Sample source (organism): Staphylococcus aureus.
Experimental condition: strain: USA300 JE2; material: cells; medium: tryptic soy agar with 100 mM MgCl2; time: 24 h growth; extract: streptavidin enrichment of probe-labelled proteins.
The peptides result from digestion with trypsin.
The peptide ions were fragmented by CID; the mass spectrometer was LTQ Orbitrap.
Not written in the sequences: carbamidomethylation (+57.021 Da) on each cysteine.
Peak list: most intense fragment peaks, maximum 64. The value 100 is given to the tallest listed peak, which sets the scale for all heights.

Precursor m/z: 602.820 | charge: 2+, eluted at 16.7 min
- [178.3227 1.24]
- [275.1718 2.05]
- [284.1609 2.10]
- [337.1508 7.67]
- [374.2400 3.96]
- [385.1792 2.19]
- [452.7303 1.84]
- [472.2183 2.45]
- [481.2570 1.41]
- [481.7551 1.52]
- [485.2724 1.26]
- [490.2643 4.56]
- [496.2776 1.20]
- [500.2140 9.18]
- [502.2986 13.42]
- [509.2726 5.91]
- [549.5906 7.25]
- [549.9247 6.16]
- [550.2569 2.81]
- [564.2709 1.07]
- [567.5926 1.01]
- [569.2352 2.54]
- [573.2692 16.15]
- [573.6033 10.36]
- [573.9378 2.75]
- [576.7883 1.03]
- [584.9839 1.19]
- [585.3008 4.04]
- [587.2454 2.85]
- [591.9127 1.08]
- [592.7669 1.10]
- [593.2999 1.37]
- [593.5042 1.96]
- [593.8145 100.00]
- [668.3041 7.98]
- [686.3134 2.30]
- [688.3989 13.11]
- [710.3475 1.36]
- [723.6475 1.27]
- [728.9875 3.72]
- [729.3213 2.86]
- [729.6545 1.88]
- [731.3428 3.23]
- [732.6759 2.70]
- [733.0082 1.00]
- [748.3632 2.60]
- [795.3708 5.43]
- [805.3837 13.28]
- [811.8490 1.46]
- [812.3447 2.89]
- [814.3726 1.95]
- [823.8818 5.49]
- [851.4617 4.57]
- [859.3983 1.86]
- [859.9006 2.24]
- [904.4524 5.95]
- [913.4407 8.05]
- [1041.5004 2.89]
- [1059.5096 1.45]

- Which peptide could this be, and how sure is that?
  QPQYSVQVQK, probability 0.99

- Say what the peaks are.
  * 275.1718 = y2+
* 337.1508 = b3-NH3+
* 374.2400 = y3+
* 481.2570 = y8-H2O++
* 481.7551 = y8-NH3++
* 485.2724 = y4-NH3+
* 490.2643 = y8++
* 500.2140 = b4-NH3+
* 502.2986 = y4+
* 587.2454 = b5-NH3+
* 593.8145 = precursor-H2O++
* 686.3134 = b6-NH3+
* 688.3989 = y6+
* 814.3726 = b7-NH3+
* 851.4617 = y7+
* 913.4407 = b8-NH3+
* 1041.5004 = b9-NH3+

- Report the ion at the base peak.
  Identity of m/z 593.8145: precursor-H2O++ - the whole peptide after loss of water.